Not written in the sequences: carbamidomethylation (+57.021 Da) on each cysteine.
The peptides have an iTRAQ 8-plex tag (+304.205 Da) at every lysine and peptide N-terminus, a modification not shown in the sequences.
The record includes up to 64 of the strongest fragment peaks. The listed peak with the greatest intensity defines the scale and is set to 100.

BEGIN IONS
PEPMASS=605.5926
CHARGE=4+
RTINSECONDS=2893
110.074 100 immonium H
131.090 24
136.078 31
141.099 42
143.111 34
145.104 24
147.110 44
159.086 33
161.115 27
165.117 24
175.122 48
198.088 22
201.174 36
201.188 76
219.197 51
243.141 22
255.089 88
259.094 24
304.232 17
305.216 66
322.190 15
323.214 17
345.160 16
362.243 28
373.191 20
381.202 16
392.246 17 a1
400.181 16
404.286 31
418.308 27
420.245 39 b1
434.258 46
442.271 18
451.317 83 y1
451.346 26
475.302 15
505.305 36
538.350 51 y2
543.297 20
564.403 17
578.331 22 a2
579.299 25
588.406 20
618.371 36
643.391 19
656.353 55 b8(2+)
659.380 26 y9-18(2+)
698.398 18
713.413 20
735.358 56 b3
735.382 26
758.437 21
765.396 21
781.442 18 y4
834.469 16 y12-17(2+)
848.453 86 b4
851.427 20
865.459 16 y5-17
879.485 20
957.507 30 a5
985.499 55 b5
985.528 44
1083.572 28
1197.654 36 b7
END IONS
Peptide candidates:
- DWELHVLNLLTNESK - 0.99
PTMs: only the fixed ones; Molecular formula: C95[13C]14H175N27[15N]2O32; Theoretical neutral mass: 2418.3368 Da; Mass error: +1.8 ppm; Backbone bonds with an ion: 9 of 14; Residues whose order the peaks leave open: W2-E3, V6-L7, L9-T11, N12-E13

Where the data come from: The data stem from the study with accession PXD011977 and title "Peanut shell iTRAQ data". Sampled organism(s): Arachis hypogaea. Experimental condition: run type: fraction series; material: shell; extract: high-pH reversed-phase peptide fraction; itraq channels: mixed treatment conditions. Digestion was done with trypsin. MS instrument: TripleTOF 5600.